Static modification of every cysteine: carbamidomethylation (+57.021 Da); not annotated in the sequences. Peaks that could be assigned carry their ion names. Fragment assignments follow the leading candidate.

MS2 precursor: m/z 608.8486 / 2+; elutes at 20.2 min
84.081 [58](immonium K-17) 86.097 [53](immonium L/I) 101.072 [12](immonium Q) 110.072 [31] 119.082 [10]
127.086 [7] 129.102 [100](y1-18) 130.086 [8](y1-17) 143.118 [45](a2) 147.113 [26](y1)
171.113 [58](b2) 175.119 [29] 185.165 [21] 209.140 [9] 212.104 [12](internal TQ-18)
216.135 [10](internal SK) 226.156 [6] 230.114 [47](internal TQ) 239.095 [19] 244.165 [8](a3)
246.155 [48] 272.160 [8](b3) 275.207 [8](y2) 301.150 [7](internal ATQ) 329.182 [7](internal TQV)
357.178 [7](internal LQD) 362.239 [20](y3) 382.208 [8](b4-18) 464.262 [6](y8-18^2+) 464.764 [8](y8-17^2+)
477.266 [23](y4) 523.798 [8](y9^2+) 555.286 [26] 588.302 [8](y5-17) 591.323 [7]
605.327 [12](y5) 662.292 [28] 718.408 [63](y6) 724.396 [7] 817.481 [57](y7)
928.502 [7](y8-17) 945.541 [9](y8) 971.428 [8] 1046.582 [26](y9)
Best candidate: VATQVLQDSKK 0.99
Modifications: none
Elemental formula: C52H93N15O18
Calculated mass: 1215.6823 Da
Explained intensity: 74%
Backbone bonds with an ion: 9 of 10
Source protein: Myosin motor domain-containing protein (DPMN_000729, A0A9D4MHX9)
Residues: 1267-1277
Organism: Dreissena polymorpha
Measured neutral mass: 1215.683 Da

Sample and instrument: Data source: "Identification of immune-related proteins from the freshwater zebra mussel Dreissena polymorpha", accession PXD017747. The specimen is from Dreissena polymorpha. Protease for the digest: trypsin. Instrument: Q Exactive HF.